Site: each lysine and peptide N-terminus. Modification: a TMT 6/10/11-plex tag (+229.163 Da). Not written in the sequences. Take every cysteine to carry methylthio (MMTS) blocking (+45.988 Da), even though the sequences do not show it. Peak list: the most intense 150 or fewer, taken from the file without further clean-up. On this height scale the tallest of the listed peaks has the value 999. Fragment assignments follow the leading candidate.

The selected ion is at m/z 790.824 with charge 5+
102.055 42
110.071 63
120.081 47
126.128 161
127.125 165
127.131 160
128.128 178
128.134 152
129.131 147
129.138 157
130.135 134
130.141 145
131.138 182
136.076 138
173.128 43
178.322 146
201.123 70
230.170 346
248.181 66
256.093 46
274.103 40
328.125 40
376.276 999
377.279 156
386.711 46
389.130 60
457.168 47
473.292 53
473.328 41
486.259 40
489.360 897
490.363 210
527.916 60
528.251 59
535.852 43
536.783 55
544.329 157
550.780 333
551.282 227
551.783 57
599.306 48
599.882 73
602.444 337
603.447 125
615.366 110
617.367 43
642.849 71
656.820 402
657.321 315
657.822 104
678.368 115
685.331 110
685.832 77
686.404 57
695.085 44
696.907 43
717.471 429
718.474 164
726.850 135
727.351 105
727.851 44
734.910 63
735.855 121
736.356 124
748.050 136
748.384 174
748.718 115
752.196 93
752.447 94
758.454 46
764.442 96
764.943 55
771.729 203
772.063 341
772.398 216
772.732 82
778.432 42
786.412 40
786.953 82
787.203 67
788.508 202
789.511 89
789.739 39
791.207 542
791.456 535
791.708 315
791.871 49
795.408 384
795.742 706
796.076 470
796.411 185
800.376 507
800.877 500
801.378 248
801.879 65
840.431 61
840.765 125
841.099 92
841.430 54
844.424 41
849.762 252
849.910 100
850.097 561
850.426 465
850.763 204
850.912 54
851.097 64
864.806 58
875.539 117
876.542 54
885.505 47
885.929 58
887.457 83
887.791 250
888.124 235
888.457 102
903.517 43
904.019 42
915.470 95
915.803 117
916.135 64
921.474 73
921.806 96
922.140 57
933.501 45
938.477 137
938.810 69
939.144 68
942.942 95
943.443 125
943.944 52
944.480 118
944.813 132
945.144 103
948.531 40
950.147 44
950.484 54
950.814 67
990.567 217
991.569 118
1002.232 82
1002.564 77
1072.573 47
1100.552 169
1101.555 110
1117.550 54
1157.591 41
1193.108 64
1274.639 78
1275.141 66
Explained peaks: imm E = 102.055 | reporter = 126.128 | reporter = 127.125 | reporter = 127.131 | reporter = 128.128 | reporter = 128.134 | reporter = 129.131 | reporter = 129.138 | reporter = 130.135 | reporter = 130.141 | reporter = 131.138 | imm Y = 136.076 | internal-SL-CO = 173.128 | internal-SL = 201.123 | tag ion = 230.170 | internal-DGT-H2O = 256.093 | internal-DGT = 274.103 | y1 = 376.276 | y1 M+1 = 377.279 | b4++ = 386.711 | internal-DK = 473.292 | b6++ = 486.259 | y2 = 489.360 | y2 M+1 = 490.363 | internal-ADK = 544.329 | b7++ = 550.780 | b7++ M+1 = 551.282 | b7++ M+2 = 551.783 | b8++ = 599.306 | y3 = 602.444 | y3 M+1 = 603.447 | internal-ADKA = 615.366 | b9++ = 656.820 | b9++ M+1 = 657.321 | b9++ M+2 = 657.822 | b10++ = 685.331 | b10++ M+1 = 685.832 | y4 = 717.471 | y4 M+1 = 718.474 | b11-H2O++ = 726.850 | b11-H2O++ M+1 = 727.351 | b11-H2O++ M+2 = 727.851 | b11++ = 735.855 | b11++ M+1 = 736.356 | b16+++ = 748.050 | b16+++ M+1 = 748.384 | b16+++ M+2 = 748.718 | b17+++ = 771.729 | b17+++ M+1 = 772.063 | b17+++ M+2 = 772.398 | b17+++ M+3 = 772.732 | y5 = 788.508 | y5 M+1 = 789.511 | b18+++ = 795.408 | b18+++ M+1 = 795.742 | b18+++ M+2 = 796.076 | b18+++ M+3 = 796.411 | b12++ = 800.376 | b12++ M+1 = 800.877 | b12++ M+2 = 801.378 | b12++ M+3 = 801.879 | b19+++ = 849.762 | b13++ = 849.910 | b19+++ M+1 = 850.097 | b19+++ M+2 = 850.426 | b19+++ M+3 = 850.763 | y6 = 875.539 | y6 M+1 = 876.542 | b20+++ = 887.457 | b20+++ M+1 = 887.791 | b20+++ M+2 = 888.124 | b20+++ M+3 = 888.457 | b15++ = 942.942 | b15++ M+1 = 943.443 | b15++ M+2 = 943.944 | b22+++ = 950.147 | b22+++ M+1 = 950.484 | b22+++ M+2 = 950.814 | b7 = 1100.552 | b7 M+1 = 1101.555
Putative peptide: QREEQAEPDGTEVADKAAYLTSLNSADLLK (prob. 99%)
Theoretical neutral mass: 3949.0889 Da; Bond coverage: 22 of 29; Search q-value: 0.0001; Species: Mus musculus; Precursor neutral mass: 3949.084 Da

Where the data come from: Taxonomy: Mus musculus. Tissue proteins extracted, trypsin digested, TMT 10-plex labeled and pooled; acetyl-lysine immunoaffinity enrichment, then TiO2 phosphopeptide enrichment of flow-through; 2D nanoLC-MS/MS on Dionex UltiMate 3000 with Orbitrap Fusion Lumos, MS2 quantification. Sample conditions: strain: C57BL/6J; material: quadriceps muscle; extract: TiO2 phosphopeptide enrichment (acetyl-lysine flow-through); sex: male; mixed groups: young, aged, aged + Corylin, pooled reference. Proteins were digested with trypsin. The experiment used Orbitrap Fusion Lumos as its mass spectrometer.